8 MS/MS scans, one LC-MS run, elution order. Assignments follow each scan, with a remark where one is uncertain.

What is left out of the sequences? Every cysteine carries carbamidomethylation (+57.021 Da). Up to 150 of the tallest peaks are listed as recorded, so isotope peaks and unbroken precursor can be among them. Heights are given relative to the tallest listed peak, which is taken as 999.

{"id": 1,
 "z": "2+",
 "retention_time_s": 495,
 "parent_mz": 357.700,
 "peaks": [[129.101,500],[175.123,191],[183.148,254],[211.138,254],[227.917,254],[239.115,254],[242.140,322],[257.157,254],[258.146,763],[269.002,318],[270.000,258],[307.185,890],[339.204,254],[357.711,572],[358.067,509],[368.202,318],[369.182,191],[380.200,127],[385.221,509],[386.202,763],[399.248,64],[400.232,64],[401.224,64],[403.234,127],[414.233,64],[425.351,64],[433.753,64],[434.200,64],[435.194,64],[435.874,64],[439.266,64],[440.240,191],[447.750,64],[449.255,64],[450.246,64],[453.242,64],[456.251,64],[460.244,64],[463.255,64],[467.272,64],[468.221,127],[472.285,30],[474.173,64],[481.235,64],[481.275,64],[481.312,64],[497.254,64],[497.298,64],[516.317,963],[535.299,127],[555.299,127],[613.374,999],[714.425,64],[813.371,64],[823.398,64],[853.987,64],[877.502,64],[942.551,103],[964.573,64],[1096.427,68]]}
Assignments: none
Hits: not identified
Precursor neutral mass: 713.385 Da

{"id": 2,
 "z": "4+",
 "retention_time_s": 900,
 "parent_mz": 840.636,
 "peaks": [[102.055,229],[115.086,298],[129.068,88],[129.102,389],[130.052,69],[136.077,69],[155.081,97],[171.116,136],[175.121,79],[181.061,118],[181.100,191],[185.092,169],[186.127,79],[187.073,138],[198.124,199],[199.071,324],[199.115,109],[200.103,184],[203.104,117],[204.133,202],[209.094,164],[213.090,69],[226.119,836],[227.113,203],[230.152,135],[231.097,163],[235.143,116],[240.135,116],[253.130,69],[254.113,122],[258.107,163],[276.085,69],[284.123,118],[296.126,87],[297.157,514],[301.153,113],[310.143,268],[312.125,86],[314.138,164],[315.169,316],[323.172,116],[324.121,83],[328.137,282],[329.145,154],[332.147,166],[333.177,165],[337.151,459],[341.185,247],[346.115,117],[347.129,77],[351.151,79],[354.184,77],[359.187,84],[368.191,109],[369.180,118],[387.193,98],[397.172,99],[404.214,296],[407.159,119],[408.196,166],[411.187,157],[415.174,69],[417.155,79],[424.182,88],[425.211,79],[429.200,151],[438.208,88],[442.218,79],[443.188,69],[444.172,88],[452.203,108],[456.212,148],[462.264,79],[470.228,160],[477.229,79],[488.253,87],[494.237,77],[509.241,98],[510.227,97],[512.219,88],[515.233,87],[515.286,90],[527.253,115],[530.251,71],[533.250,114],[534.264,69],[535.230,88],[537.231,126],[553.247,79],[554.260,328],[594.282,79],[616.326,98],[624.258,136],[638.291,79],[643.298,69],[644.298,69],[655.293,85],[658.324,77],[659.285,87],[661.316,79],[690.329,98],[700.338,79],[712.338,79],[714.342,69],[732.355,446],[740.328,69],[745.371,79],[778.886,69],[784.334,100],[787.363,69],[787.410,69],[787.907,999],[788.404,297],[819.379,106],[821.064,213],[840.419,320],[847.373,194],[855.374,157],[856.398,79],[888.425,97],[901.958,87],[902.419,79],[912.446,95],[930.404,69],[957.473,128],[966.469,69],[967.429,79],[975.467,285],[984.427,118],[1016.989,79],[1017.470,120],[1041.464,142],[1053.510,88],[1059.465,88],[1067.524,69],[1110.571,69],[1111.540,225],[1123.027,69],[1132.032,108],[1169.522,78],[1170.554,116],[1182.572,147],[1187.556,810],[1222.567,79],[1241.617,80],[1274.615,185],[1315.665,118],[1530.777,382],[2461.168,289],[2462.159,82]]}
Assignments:
y2: 204.133
y3: 333.177
y4: 404.214
y5: 533.250
y6: 661.316
y7: 732.355
y8: 847.373
y9: 975.467
y11: 1187.556
y11(2+): 594.282
y12: 1315.665
y12(2+): 658.324
y14(2+): 787.363
y16(2+): 901.958
y17(2+): 966.469
y18(2+): 1016.989
y19(2+): 1067.524
y20(2+): 1132.032
y21(2+): 1182.572
y22: 2461.168
y22(3+): 821.064
y1-H2O: 129.102
y3-H2O: 315.169
y4-NH3: 387.193
y6-H2O: 643.298
y7-H2O: 714.342
y9-H2O: 957.473
y10-NH3(2+): 537.231
y11-H2O: 1169.522
y20-H2O(2+): 1123.027
y22-NH3(2+): 1222.567
b2-H2O: 199.071
b6-H2O: 624.258
a1: 102.055
internal AAG: 200.103
internal AGE: 258.107
internal GEP: 284.123
internal PQA: 297.157
internal AQE: 329.145
internal TET: 332.147
internal KPD: 341.185
internal PQAA: 368.191
internal PTET: 429.200
internal DAQE: 444.172
internal PDKD: 456.212
internal EKPD: 470.228
internal KEEK: 515.286
internal PQAAGE: 554.260
internal PTETTE: 659.285
y22 iso1: 2462.159
Hits:
- ESEPQAAGEPTETTETKEEKPDKDAQEAEGK (prob. 90%)
Matched intensity: 40%
Precursor neutral mass: 3358.515 Da
Residues whose order the peaks leave open: E1-E9, T16-K17, P21-D22, G30-K31

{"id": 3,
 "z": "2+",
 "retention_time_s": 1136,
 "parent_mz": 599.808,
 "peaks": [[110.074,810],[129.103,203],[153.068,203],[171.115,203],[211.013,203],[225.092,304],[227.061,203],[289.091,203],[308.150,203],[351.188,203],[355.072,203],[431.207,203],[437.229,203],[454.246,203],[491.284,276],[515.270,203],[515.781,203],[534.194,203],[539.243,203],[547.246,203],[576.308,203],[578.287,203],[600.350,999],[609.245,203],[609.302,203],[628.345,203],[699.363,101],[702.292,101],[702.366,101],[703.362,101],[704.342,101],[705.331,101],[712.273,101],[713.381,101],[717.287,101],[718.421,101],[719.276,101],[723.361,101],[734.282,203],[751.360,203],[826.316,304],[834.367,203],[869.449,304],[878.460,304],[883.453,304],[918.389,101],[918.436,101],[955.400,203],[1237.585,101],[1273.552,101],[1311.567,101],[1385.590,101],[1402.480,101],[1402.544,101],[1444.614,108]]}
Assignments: none
Hits: unidentified
Precursor neutral mass: 1197.601 Da

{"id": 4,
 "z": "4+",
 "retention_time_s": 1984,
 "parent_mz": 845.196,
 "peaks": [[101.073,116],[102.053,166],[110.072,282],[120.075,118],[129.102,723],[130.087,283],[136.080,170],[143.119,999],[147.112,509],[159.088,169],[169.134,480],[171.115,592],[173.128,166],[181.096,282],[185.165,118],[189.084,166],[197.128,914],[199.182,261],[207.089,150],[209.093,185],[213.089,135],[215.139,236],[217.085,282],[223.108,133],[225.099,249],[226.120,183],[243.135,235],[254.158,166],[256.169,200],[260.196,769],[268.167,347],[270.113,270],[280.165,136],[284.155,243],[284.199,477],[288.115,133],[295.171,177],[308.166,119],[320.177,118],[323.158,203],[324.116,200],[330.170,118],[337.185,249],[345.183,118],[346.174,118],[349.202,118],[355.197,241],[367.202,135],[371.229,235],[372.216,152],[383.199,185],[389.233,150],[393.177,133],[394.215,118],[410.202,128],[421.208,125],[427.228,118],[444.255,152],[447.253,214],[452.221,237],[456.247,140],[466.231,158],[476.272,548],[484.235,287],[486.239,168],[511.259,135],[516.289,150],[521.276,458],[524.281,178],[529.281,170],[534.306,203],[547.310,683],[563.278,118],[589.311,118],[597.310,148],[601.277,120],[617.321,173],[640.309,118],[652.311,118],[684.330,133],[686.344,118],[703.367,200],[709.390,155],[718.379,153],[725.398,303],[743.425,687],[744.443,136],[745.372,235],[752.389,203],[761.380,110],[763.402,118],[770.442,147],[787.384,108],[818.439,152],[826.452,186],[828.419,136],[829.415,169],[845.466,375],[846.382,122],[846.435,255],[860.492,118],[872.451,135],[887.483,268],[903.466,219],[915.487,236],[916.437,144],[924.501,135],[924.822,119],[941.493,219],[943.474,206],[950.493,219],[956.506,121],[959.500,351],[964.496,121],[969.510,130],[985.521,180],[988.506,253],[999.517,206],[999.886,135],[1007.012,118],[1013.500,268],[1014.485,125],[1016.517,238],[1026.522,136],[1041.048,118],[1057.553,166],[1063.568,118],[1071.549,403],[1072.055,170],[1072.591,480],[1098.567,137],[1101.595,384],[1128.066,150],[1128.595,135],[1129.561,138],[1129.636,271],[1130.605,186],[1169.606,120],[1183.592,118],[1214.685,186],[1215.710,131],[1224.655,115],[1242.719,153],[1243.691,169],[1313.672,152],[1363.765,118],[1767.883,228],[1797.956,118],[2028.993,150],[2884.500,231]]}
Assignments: none
Hits: no peptide assigned
Precursor neutral mass: 3376.755 Da

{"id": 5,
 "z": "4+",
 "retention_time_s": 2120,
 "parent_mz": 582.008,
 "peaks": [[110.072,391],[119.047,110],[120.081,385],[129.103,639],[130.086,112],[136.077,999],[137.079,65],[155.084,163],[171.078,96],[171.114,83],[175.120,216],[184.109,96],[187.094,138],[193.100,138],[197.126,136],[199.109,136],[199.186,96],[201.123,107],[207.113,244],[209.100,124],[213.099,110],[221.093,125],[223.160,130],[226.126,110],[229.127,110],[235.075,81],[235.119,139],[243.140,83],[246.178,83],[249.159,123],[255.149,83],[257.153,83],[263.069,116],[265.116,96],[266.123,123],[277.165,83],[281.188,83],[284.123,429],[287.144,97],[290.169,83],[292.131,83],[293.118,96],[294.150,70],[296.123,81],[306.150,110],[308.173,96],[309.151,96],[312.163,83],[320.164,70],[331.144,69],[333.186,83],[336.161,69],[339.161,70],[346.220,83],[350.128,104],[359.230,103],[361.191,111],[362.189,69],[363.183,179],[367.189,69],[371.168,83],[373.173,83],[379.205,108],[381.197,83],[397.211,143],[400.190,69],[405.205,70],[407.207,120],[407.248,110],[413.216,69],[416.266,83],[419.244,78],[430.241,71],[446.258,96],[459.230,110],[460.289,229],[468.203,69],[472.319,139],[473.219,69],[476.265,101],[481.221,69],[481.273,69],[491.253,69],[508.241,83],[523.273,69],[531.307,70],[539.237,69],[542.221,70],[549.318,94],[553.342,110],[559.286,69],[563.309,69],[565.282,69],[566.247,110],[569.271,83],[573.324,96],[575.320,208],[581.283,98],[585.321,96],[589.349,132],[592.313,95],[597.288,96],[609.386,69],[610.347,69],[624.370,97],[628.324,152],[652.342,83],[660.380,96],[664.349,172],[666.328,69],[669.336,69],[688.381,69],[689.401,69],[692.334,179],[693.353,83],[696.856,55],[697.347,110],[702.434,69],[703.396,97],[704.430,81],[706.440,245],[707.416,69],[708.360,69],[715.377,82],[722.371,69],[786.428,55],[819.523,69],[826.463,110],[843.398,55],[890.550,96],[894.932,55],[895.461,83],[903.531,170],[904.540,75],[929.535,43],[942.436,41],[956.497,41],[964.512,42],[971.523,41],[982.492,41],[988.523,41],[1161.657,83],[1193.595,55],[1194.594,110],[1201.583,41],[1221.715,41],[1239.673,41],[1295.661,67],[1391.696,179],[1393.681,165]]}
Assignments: none
Hits: no peptide assigned
Precursor neutral mass: 2324.003 Da

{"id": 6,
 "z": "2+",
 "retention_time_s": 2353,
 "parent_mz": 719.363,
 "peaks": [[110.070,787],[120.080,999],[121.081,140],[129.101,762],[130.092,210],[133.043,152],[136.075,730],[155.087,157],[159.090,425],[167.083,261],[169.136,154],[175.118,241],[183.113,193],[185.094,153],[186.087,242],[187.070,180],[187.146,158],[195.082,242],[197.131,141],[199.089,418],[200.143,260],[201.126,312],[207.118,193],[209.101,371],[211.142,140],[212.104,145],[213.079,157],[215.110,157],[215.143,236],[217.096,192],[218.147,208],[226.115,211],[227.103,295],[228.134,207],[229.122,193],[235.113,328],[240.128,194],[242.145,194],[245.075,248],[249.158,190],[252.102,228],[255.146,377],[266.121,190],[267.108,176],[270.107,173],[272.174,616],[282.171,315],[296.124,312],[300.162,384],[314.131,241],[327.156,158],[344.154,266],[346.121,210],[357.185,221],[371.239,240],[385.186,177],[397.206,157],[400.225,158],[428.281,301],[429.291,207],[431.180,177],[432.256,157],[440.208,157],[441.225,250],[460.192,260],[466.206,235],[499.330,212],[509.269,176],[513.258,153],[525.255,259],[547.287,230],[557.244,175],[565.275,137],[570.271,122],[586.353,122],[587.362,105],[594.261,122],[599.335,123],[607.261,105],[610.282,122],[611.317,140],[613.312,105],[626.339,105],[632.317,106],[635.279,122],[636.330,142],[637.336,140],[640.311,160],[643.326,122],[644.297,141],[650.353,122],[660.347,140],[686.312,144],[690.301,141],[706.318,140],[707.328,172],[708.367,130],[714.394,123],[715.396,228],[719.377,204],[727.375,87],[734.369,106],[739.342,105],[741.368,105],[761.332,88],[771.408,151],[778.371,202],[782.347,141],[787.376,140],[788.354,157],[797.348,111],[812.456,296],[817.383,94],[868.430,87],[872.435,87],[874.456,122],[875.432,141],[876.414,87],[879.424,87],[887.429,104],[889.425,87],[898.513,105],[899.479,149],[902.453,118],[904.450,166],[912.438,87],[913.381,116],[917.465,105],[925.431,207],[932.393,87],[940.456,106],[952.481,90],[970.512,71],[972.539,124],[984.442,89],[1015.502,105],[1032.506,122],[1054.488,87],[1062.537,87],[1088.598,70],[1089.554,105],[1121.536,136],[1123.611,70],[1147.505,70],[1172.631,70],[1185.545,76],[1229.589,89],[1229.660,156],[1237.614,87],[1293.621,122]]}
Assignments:
y6: 660.347
y10: 972.539
y12: 1172.631
y13: 1229.660
b2: 209.101
b3: 266.121
b5: 466.206
b6: 565.275
b9: 778.371
b12: 1121.536
y1-H2O: 129.101
y6-NH3: 643.326
prec(2+): 719.377
Imm-H: 110.070
Hits:
- AHGAEVAAALDDAVK (prob. 80%)
Precursor neutral mass: 1436.711 Da

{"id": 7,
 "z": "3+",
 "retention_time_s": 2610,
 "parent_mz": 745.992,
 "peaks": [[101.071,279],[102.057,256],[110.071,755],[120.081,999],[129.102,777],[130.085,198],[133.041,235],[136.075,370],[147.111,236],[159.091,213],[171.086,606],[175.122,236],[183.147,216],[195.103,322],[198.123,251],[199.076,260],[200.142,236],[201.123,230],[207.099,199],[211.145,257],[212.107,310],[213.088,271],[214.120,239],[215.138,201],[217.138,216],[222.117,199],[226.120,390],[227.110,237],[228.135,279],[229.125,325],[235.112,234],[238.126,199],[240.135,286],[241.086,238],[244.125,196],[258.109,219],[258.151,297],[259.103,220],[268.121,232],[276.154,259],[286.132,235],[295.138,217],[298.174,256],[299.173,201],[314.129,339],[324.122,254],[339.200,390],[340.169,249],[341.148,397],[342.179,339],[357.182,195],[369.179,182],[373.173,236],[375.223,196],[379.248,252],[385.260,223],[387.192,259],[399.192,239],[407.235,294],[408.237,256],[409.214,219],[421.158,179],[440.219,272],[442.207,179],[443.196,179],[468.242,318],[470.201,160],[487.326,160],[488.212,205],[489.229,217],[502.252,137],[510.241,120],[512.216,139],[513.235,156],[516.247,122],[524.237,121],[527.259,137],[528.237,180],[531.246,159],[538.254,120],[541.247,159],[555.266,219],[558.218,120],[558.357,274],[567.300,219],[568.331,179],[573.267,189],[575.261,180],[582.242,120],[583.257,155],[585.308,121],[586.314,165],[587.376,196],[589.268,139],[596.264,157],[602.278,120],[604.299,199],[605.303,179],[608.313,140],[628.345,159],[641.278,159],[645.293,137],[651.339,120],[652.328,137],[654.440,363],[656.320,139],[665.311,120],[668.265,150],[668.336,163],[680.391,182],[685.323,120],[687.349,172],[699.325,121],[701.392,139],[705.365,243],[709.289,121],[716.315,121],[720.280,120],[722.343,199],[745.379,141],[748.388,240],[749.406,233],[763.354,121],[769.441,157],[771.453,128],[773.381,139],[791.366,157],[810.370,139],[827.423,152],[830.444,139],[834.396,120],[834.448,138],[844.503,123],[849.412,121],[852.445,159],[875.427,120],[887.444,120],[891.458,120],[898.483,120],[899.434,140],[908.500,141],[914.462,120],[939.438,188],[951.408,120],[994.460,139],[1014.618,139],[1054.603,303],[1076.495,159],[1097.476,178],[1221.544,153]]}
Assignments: none
Hits: unidentified
Precursor neutral mass: 2234.954 Da

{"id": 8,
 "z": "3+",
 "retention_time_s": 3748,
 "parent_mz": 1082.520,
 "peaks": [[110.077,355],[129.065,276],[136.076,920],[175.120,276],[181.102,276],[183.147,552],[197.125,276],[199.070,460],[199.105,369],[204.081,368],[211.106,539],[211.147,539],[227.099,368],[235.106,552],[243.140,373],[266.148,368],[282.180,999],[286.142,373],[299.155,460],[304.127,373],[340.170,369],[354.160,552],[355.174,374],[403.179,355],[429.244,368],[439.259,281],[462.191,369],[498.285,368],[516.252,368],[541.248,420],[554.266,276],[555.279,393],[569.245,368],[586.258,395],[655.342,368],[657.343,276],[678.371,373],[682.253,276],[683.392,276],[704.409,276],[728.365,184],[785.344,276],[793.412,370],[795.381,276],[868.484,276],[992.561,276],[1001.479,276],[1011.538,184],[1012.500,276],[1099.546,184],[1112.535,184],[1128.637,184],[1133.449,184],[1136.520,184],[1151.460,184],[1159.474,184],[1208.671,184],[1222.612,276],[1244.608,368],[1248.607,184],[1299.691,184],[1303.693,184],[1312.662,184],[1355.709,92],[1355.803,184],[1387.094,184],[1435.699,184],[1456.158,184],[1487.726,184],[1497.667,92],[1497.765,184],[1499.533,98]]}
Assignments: none
Hits: unassigned
Precursor neutral mass: 3244.538 Da

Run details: Source species: Oryctolagus cuniculus cuniculus. The study asks whether 18 generations of selection for daily growth in a paternal rabbit line changed seminal traits, seminal plasma and sperm proteome, and fertility, comparing two groups re-derived from vitrified embryos. This dataset is the spectral library for spermatozoon membrane proteins, built from a pool of all membrane samples. Pooled sperm membrane protein extracts resolved by 1D SDS-PAGE, 5 gel slices in-gel trypsin digested; nanoLC C18 30-min gradient on TripleTOF 5600, data-dependent acquisition for SWATH spectral library. The sample: strain: paternal line R; material: spermatozoa. Enzymatic digestion was performed using trypsin. MS/MS acquired on TripleTOF 5600.